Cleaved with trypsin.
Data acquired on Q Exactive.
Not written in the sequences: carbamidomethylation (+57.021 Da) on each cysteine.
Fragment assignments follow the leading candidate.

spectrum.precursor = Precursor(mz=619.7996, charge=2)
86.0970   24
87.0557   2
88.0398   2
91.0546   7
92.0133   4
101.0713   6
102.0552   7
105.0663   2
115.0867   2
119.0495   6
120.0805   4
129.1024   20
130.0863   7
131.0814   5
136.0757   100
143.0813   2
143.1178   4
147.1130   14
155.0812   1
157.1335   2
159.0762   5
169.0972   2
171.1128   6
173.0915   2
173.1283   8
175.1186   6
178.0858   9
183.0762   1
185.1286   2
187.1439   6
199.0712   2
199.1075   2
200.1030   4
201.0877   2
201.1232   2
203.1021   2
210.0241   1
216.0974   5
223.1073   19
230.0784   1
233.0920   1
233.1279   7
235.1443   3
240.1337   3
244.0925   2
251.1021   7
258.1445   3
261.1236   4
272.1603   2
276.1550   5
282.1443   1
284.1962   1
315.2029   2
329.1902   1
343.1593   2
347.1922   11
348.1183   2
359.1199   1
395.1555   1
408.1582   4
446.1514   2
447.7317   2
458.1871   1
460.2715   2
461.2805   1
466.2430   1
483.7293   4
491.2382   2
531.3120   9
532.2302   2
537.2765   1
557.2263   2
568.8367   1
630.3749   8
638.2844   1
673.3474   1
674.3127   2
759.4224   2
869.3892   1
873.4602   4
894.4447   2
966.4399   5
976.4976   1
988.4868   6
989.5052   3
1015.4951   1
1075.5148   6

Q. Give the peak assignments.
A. {"86.0970": "Imm-L/I", "87.0557": "Imm-N", "88.0398": "Imm-D", "102.0552": "Imm-E", "129.1024": "y1-H2O", "130.0863": "y1-NH3", "136.0757": "Imm-Y", "143.1178": "internal VA-CO", "147.1130": "y1", "157.1335": "internal AL-CO", "171.1128": "internal VA", "173.0915": "internal AE-CO", "183.0762": "internal AE-H2O", "185.1286": "internal AL", "201.0877": "internal AE", "216.0974": "internal NE-CO", "223.1073": "a2", "230.0784": "internal DN", "233.0920": "b2-H2O", "244.0925": "internal NE", "251.1021": "b2", "258.1445": "y2-H2O", "276.1550": "y2", "284.1962": "internal VAL", "343.1593": "internal NEV", "347.1922": "y3", "348.1183": "b3-H2O", "359.1199": "internal DNE", "446.1514": "internal SDNE", "458.1871": "internal DNEV", "460.2715": "y4", "531.3120": "y5", "630.3749": "y6", "759.4224": "y7", "873.4602": "y8", "988.4868": "y9", "1075.5148": "y10"}

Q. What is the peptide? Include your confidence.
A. YSDNEVALAEK
Match probability: 99%

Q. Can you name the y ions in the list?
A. y1, y2, y3, y4, y5, y6, y7, y8, y9 and y10.

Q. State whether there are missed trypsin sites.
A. Zero.

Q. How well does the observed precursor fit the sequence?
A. Using the theoretical m/z of 619.7986, one obtains an error of +1.6 ppm.

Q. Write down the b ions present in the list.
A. b2.